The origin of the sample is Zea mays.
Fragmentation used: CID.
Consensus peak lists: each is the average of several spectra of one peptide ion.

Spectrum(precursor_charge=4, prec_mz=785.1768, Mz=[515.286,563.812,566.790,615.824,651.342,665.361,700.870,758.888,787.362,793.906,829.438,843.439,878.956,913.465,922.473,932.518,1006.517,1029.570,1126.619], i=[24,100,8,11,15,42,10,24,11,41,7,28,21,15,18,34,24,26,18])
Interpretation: ALEGARPDHLAVAVDAVASPAPPPAVPAPQPR
Assignment confidence: 90%
Runners-up: none close
Modified residues: none
Molecular formula: C140H225N41O41
Calculated monoisotopic mass: 3136.6782 Da
Stretches of unproven order: A1-V12, D15-A16, P20-A21, P24-V26, P27-R32
Identified fragments: y10²⁺ at 515.286 | y11²⁺ at 563.812 | b12²⁺ at 615.824 | b13²⁺ at 651.342 | y6 at 665.361 | b14²⁺ at 700.870 | b16²⁺ at 793.906 | b17²⁺ at 843.439 | b18²⁺ at 878.956 | b19²⁺ at 922.473 | y9 at 932.518 | b21²⁺ at 1006.517 | y10 at 1029.570 | y11 at 1126.619